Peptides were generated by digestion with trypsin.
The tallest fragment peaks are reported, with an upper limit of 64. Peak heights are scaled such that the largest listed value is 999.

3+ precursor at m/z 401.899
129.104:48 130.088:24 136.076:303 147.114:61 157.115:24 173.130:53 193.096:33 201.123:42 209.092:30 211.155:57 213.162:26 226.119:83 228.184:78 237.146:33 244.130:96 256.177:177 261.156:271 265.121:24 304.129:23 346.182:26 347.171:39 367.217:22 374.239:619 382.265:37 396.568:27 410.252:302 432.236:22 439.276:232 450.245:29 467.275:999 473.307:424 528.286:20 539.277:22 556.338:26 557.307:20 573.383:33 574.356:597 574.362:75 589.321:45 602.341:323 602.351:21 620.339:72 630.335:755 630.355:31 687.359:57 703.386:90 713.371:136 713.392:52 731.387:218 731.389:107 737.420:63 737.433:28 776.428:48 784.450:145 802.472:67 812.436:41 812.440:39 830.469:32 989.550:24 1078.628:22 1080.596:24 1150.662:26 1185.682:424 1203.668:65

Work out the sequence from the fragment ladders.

The precursor at m/z 401.899, charge 3+, has a neutral mass of 1202.675 Da.

Start at 19.018 (water plus a proton) and follow the y series from the C-terminus:
y1 147.114: +128.096 = K
y2 261.156: +114.042 = N
y3 374.239: +113.083 = L/I
y4 473.307: +99.068 = V
y5 574.356: +101.049 = T
y6 737.420: +163.064 = Y
From the last y ion to the intact peptide (MH+): 466.26 = a gap (residues unknown)

Starting from a proton (1.007), the b series reads from the N-terminus:
b2 256.177: +255.170 = a gap that could be R + V
b4 410.252: +154.075 = a gap that could be G + P
b5 467.275: +57.023 = G
b6 630.335: +163.060 = Y
b7 731.387: +101.052 = T

Result: (255.170 Da)(154.075 Da)GYTVLNK, incomplete where a mass is shown. Leu and Ile weigh the same, so both are written L.

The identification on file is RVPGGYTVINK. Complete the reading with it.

RV accounts for the 255.170 gap (calc. 255.170).
PG accounts for the 154.075 gap (calc. 154.074).
Whole peptide: calculated 1202.677 Da, measured 1202.675.

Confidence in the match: very strong, 99%
Annotation: y1-H2O+ (129.10) | y1-NH3+ (130.09) | Imm-Y (136.08) | y1+ (147.11) | internal TV-CO (173.13) | internal TV (201.12) | internal VI (213.16) | a2+ (228.18) | y2-NH3+ (244.13) | b2+ (256.18) | y2+ (261.16) | internal YT (265.12) | y3+ (374.24) | b4+ (410.25) | a5+ (439.28) | b5-NH3+ (450.25) | b5+ (467.28) | y4+ (473.31) | y5-H2O+ (556.34) | y5+ (574.36) | a6+ (602.34) | precursor++ (602.35) | b6+ (630.34) | a7+ (703.39) | b7-H2O+ (713.37) | b7+ (731.39) | y6+ (737.42) | y7-H2O+ (776.43) | b8-H2O+ (812.44)